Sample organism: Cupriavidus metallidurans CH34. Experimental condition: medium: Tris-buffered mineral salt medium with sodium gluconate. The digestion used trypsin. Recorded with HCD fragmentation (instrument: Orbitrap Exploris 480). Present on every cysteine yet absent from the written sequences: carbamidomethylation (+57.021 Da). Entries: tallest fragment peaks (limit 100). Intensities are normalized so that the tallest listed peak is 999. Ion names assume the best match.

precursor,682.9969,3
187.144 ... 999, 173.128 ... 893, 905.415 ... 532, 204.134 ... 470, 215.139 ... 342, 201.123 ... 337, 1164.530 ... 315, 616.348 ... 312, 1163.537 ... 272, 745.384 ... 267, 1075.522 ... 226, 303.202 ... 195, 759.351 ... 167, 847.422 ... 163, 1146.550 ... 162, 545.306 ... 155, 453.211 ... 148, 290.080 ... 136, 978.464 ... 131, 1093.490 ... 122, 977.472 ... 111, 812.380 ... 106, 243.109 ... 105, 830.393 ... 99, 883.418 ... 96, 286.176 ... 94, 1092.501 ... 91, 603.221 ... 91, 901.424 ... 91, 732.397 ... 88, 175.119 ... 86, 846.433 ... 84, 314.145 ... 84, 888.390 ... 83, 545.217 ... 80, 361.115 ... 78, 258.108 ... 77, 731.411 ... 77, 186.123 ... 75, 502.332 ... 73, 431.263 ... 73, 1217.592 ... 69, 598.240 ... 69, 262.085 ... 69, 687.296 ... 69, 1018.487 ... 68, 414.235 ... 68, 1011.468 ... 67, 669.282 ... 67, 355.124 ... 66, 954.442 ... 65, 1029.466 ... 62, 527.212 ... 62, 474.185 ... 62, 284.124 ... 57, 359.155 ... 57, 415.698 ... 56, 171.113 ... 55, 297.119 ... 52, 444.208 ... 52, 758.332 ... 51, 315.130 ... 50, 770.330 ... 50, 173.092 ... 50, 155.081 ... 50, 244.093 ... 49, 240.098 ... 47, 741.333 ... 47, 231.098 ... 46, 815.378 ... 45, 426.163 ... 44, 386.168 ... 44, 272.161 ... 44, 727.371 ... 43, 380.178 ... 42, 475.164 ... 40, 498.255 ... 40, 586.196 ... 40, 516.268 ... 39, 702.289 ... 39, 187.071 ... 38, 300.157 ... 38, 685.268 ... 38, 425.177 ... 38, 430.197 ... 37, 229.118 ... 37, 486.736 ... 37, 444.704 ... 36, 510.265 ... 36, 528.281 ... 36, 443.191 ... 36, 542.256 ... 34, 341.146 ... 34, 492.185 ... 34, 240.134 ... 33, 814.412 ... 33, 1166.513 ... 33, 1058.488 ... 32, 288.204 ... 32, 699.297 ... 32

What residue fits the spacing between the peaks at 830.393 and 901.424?
The peaks are 71.031 apart, matching alanine (A) with residue mass 71.037.

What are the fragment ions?
- 155.081: AT-H2O internal
- 171.113: GL internal
- 173.092: AT internal
- 186.123: y2-H2O
- 187.071: DA internal
- 187.144: a2
- 204.134: y2
- 215.139: b2
- 231.098: TE internal
- 240.098: EQ-H2O internal
- 243.109: NQ internal
- 244.093: QD internal
- 258.108: EQ internal
- 262.085: CE-CO internal
- 286.176: b3
- 290.080: CE internal
- 300.157: y6-NH3++
- 303.202: y3
- 314.145: ANQ internal
- 315.130: QDA internal
- 341.146: TEQ-H2O internal
- 359.155: TEQ internal
- 361.115: CEA internal
- 386.168: QDAA internal
- 414.235: y4-NH3
- 431.263: y4
- 443.191: EANQ internal
- 444.208: y8-H2O++
- 453.211: y8++
- 474.185: TEQD internal
- 475.164: CEAN internal
- 498.255: b5-H2O
- 516.268: b5
- 528.281: y5-NH3
- 545.306: y5
- 616.348: y6
- 727.371: y7-H2O
- 741.333: b7-H2O
- 745.384: y7
- 759.351: b7
- 812.380: b8-H2O
- 830.393: b8
- 883.418: b9-H2O
- 888.390: y8-NH3
- 901.424: b9
- 905.415: y8
- 954.442: b10-H2O
- 1011.468: b11-H2O
- 1018.487: y9
- 1058.488: y10-NH3
- 1075.522: y10
- 1146.550: y11
- 1217.592: y12

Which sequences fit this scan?
TIATEQDAAAGLCEANQVGK, probability 99%

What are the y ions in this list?
y2, y3, y4, y5, y6, y7, y8, y9, y10, y11 and y12.